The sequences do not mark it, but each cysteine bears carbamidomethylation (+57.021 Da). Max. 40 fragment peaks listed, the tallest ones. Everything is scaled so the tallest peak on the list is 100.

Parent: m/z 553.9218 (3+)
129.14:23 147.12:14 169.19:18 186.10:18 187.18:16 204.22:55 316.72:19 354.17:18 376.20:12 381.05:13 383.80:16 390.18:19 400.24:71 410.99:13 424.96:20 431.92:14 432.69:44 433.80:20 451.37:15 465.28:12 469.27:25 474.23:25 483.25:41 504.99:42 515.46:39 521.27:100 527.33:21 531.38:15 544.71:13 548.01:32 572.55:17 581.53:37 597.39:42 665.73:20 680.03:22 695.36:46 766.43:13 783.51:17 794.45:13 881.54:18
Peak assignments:
y1: 147.12
y2: 204.22
y4: 400.24
y5: 581.53
y6: 695.36
y7: 794.45
y8: 881.54
y13^2: 766.43
b6^2: 390.18
y1-H2O: 129.14
y2-H2O: 186.10
y6-H3PO4: 597.39
y8-H3PO4: 783.51
b3-H3PO4: 354.17
b4-H3PO4: 451.37
b7-H2O^2: 424.96
b8^2 or y5-H3PO4: 483.25
b4-H2O or b9-H2O^2: 531.38
prec-H3PO4^3: 521.27
prec-H2O^3: 548.01
Peptide call: KRS[+79.9663]PTESVNT[+79.9663]PVGK, fairly high
Modifications: phosphorylation on S3 and phosphorylation on T10
Molecular formula: C63H112N20O28P2
Calculated monoisotopic mass: 1658.7430 Da
Matched intensity: 60%
Protein: MAP kinase-activating death domain protein (MADD, Q8WXG6)
Residues: 1057-1070
Species: Homo sapiens

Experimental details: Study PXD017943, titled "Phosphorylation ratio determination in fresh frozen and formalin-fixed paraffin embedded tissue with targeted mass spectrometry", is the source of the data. Organism of origin: Homo sapiens. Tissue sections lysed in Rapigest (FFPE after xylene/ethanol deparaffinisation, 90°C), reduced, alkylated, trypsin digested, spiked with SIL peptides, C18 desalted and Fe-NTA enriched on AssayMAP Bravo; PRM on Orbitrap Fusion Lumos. Experimental condition: material: fresh frozen brain tissue; clinical group: glioblastoma multiforme. Mass spectrometer: Orbitrap Fusion Lumos. Low-resolution MS/MS; allow 0.5 m/z on fragment masses.